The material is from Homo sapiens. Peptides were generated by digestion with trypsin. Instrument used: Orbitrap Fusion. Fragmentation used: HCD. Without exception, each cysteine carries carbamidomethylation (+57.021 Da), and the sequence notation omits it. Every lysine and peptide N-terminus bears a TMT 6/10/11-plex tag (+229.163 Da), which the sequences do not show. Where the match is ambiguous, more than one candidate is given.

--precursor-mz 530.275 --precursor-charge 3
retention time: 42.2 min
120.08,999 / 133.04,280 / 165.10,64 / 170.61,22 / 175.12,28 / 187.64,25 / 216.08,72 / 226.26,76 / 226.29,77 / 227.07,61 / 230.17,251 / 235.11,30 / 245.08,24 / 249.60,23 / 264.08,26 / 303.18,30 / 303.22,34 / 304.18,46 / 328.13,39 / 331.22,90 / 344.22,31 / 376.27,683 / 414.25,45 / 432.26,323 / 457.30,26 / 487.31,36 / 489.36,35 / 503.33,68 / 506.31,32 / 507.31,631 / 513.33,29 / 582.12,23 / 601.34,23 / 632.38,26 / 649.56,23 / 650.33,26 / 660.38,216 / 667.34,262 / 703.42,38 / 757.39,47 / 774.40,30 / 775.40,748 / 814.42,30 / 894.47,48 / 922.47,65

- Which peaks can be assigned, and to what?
  376.27 [y1 +K], 507.31 [y2 +M], 667.34 [y3 +C], 814.42 [y4 +F], 331.22 [b1 +T], 432.26 [b2 +T], 660.38 [b4 +VE], 775.40 [b5 +D], 922.47 [b6 +F], 414.25 [b2-H2O], 513.33 [b3-H2O], 757.39 [b5-H2O], 303.22 [a1], 503.33 [a3], 632.38 [a4], 894.47 [a6], 227.07 [int. ED-H2O], 245.08 [int. ED], 120.08 [imm F], 133.04 [imm C(cam)], 230.17 [whole tag]

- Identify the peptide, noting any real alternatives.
  TTVEDFCMK
Est. probability: 99%
Other contenders: none in contention

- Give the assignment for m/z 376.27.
  The ion y1 accounts for m/z 376.27: the last residue (K), charge 1+.

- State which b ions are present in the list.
  b1, b2, b4, b5 and b6.

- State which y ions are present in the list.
  y1, y2, y3 and y4.

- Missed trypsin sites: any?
  No missed cleavages.